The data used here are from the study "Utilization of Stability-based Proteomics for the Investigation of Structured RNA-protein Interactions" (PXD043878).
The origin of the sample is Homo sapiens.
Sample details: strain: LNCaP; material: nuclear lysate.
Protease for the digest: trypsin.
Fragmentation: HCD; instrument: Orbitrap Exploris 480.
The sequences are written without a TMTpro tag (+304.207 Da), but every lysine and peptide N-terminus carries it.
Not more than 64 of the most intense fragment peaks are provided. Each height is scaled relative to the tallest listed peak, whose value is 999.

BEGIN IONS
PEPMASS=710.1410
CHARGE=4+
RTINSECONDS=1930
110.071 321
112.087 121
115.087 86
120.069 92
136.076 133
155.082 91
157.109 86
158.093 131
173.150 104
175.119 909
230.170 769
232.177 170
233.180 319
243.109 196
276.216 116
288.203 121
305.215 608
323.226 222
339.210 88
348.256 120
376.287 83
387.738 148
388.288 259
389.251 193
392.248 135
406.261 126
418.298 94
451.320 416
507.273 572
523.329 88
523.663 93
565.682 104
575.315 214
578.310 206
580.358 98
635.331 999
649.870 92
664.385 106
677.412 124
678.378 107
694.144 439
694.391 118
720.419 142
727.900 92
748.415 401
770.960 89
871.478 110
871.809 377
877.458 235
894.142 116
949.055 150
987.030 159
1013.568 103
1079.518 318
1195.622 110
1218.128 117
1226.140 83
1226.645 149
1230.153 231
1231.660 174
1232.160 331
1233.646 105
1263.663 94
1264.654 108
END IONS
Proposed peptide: SDAGLESDTAM(ox)KKGETLR
Certainty: 0.99
Formula: C101[13C]21H208N26[15N]6O41S
Theoretical neutral mass: 2836.5422 Da
Precursor error: -2.6 ppm
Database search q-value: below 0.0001
Species: Homo sapiens
Peak assignments: R-NH3 immonium at 112.09, y1-H2O at 157.11, y1-NH3 at 158.09, y1 at 175.12, y2 at 288.20, intact tag at 305.22, y3 at 389.25, b1 at 392.25, b2 at 507.27, y5 at 575.32, b3 at 578.31, b4 at 635.33, precursor-CH4SO++++ at 694.14, precursor-CH4SO++++ M+1 at 694.39, a5 at 720.42, b5 at 748.42, b6 at 877.46, b8 at 1079.52